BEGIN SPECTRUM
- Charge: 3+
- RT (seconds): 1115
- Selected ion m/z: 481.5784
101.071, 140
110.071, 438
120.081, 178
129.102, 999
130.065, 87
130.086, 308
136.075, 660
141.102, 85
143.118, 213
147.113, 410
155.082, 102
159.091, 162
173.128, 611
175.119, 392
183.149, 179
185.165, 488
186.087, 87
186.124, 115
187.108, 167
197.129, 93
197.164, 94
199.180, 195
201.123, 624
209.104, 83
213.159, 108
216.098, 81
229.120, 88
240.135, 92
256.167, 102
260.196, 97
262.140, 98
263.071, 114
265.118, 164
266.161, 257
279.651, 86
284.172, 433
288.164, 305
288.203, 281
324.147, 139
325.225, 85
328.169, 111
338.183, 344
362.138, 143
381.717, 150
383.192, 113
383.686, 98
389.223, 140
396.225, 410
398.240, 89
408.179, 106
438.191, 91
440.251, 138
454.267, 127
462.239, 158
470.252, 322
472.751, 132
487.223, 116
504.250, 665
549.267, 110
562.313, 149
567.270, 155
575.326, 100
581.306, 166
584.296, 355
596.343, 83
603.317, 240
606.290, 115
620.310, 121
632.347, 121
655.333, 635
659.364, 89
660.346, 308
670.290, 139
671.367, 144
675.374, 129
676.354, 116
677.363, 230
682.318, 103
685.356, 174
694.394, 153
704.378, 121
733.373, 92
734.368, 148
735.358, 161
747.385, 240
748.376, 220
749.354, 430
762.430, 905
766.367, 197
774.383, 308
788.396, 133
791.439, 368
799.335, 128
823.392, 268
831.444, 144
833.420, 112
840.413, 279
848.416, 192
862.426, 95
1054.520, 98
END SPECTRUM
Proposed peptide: KIM[Oxidation]DVGQANWHK, 0.99
Mods: oxidation on M3; Formula: C63H99N19O18S; Error: -0.2 ppm; Bond coverage: 9 of 11; Source protein: Rieske domain-containing protein (KIW84_071846, A0A9D4VJC8); Residues: 390-401; Species: Pisum sativum; Observed mass: 1441.713 Da; Residues whose order the peaks leave open: K1-M3
Interpreted peaks: y1-H2O (129.102), b4 (504.250), y5 (655.333), H immonium (110.071), y2 (284.172), y1 (147.113), y4 (584.296), y3 (470.252), y1-NH3 (130.086), b6 (660.346), y7 (840.413), y7-NH3 (823.392), y2-H2O (266.161), b5 (603.317), y6-NH3 (766.367), W immonium (159.091), y4-NH3 (567.270), M[Oxidation]DV internal (362.138), Q immonium (101.071), b3 (389.223), b4-CH4SO (440.251), b7 (788.396), a6 (632.347), b4-NH3 (487.223), y5++ (328.169), a5 (575.326), y6-NH3++ (383.686), NWH internal (438.191), b3-CH4SO (325.225), b6-CH4SO (596.343)

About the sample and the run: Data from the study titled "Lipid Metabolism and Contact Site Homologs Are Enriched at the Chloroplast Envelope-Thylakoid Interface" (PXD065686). The biological material was derived from Lathyrus oleraceus. Sample details: material: chloroplast membrane fraction; extract: sucrose gradient membrane fraction, in-gel tryptic digest. The peptides result from digestion with trypsin. Spectra from Orbitrap Eclipse.